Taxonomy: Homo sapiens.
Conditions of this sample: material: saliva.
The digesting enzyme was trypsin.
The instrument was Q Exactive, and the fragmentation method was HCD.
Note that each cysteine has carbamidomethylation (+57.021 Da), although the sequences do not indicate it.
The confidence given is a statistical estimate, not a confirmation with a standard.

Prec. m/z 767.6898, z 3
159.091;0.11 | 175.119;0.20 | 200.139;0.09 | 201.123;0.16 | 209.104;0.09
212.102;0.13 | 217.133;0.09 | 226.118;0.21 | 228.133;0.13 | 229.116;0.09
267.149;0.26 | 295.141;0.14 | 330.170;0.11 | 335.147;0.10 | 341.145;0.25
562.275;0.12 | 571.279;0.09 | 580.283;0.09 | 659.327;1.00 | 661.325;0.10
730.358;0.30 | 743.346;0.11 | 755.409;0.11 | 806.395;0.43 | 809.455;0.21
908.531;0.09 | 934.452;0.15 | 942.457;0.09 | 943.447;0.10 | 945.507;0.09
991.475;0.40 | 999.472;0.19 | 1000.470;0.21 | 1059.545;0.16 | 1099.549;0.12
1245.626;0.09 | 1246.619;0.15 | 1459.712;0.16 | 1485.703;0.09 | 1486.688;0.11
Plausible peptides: unidentified
Measured neutral mass: 2300.048 Da